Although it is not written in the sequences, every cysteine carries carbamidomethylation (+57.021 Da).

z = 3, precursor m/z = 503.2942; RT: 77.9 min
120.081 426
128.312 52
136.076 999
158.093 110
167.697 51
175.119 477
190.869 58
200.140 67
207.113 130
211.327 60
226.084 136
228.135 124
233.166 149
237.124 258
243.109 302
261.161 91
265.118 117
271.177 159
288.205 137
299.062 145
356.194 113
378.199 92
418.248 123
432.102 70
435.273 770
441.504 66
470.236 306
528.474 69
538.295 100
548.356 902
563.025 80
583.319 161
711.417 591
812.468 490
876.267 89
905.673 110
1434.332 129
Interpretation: LNQNLLTYLFIR
Est. probability: 99%
Alternative assignments: none close
Molecular formula: C71H114N18O18
Precursor error: +3.3 ppm
Cleavages seen: 10 of 11
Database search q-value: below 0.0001
Order taken from the database: L1-N2
Assigned peaks: 120.081 -> Imm-F; 136.076 -> Imm-Y; 158.093 -> y1-NH3; 175.119 -> y1; 200.140 -> a2; 228.135 -> b2; 233.166 -> internal-LF-CO; 237.124 -> internal-TY-CO; 243.109 -> internal-NQ; 261.161 -> internal-LF; 265.118 -> internal-TY; 271.177 -> y2-NH3; 288.205 -> y2; 356.194 -> b3; 418.248 -> y3-NH3; 435.273 -> y3; 470.236 -> b4; 548.356 -> y4; 583.319 -> b5; 711.417 -> y5; 812.468 -> y6

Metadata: Conditions of this sample: material: cell pellet. Enzyme used for proteolysis: trypsin. For these measurements the instrument was Q Exactive.